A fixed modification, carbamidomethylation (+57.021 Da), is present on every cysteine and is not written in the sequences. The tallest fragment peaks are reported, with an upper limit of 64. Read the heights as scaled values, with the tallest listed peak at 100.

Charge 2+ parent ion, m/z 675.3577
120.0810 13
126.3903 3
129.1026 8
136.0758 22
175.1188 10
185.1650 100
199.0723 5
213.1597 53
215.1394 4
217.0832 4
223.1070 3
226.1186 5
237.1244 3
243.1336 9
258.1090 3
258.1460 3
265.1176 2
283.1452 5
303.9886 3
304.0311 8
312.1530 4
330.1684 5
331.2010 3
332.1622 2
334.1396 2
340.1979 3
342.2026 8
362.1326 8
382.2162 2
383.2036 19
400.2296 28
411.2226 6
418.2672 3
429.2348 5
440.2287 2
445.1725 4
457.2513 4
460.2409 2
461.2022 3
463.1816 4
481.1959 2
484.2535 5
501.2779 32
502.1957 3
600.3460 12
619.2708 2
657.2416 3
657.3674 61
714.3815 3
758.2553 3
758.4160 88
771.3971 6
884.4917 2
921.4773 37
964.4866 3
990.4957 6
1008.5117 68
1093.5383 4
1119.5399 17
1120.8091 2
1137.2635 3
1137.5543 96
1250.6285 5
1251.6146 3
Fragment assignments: y1 (175.12); y3 (400.23); y4 (501.28); y5 (600.35); y6 (657.37); y7 (758.42); y8 (921.48); y9 (1008.51); y10 (1137.55); y11 (1250.63); b2 (213.16); b3 (342.20); b4 (429.23); y3-NH3 (383.20); y4-NH3 (484.25); y9-H2O (990.50); y10-H2O (1119.54); b4-H2O (411.22); a2 (185.17); internal ES-H2O (199.07); internal IE-CO (215.14); internal ES (217.08); internal PQ (226.12); internal YT-CO (237.12); internal IE (243.13); internal TGV (258.15); internal YT (265.12); internal IES-H2O (312.15); internal IES (330.17); internal ESYT (481.20); imm. Y (136.08)
Peptide candidates:
1. VIESYTGVTPQR | 99%
Modifications: none
Error: +1.6 ppm
Cleavages seen: 10 of 11
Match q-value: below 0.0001
Precursor neutral mass: 1348.701 Da

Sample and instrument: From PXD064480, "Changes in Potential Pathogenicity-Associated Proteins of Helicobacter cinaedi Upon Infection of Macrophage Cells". The sample derives from Helicobacter cinaedi CCUG 18818 = ATCC BAA-847. Sample conditions: strain: ATCC BAA-847. Digestion enzyme: trypsin. Instrument: Q Exactive HF.